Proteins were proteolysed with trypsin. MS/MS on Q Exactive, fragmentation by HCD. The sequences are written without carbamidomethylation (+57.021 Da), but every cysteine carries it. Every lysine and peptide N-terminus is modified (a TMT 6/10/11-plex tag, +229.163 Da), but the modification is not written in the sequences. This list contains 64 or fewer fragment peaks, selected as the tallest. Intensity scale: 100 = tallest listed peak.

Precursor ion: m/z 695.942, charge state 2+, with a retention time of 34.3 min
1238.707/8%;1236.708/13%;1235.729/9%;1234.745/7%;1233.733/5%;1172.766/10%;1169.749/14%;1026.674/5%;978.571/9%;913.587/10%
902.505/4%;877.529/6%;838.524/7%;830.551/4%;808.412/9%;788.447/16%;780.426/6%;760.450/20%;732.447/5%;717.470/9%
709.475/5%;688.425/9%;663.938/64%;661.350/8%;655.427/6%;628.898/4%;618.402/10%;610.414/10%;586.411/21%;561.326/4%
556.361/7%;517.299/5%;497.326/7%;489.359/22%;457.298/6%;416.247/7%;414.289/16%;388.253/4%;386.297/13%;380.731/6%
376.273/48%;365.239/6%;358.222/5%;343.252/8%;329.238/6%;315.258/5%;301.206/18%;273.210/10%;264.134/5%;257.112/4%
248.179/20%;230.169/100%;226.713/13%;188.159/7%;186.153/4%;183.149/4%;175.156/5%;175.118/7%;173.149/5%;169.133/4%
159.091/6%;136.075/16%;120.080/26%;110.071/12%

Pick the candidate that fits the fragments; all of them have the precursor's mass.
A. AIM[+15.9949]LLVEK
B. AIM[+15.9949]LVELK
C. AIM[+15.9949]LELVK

B
The b and y ion matches total 6 for A, 9 for B and 6 for C.

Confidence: good
Peak labels: 230.17 tag ion, 273.21 a1, 301.21 b1, 376.27 y1, 386.30 a2, 414.29 b2, 489.36 y2, 497.33 b3-CH4SO, 561.33 b3, 610.41 b4-CH4SO, 618.40 y3, 663.94 p-CH4SO++, 709.48 b5-CH4SO, 717.47 y4, 830.55 y5, 838.52 b6-CH4SO, 902.51 b6, 913.59 y6-CH4SO, 1026.67 y7-CH4SO